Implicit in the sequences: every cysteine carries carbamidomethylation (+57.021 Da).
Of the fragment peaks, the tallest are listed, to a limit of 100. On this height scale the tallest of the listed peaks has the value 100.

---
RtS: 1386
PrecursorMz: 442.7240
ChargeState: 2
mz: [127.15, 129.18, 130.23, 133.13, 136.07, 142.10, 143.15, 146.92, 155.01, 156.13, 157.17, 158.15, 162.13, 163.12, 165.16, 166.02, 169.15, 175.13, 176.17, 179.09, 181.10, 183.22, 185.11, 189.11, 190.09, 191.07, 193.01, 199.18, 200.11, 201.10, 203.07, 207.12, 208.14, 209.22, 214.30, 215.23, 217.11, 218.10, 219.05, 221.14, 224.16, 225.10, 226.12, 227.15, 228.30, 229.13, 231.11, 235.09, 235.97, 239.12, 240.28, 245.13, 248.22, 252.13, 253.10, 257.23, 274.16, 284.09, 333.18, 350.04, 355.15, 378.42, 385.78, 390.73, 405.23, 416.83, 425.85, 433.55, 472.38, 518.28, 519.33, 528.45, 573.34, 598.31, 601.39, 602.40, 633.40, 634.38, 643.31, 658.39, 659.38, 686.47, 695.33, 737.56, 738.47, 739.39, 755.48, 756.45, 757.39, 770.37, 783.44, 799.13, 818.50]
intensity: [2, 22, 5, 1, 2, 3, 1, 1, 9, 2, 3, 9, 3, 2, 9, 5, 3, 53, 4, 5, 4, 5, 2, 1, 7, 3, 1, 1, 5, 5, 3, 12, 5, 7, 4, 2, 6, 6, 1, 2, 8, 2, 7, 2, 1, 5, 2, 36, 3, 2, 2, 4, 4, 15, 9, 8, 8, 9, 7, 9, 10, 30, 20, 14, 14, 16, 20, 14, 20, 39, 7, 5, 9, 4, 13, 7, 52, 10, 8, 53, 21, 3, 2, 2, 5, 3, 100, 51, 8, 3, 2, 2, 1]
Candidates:
- NHDLMVR (confidence 99%)
Modified residues: none
Calculated monoisotopic mass: 883.4334 Da
Source protein: Pyruvate synthase (MSMEG_4646, A0R171)
Residues: 487-493
Protein's organism: Mycolicibacterium smegmatis
Residues whose order the peaks leave open: none
What each peak is: 157.17: y1-18; 158.15: y1-17; 175.13: y1; 224.16: a2; 235.09: b2-17; 252.13: b2; 257.23: y2-17; 274.16: y2; 350.04: b3-17; 385.78: y6(2+); 405.23: y3; 433.55: prec-18(2+); 518.28: y4; 519.33: y4 13C; 633.40: y5; 634.38: y5 13C; 770.37: y6

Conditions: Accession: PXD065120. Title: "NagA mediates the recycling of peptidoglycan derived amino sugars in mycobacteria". The sample material stems from Mycolicibacterium smegmatis. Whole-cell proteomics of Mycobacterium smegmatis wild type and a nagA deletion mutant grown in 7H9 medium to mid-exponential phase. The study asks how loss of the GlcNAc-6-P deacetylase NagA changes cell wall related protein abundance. The sample: material: whole cells; medium: Middlebrook 7H9; time: mid-exponential phase (OD600 0.8); genotype: nagA deletion mutant. Digestion of the proteins employed trypsin. These spectra were measured on Orbitrap Fusion. Expect fragment mass errors of up to 0.5 m/z.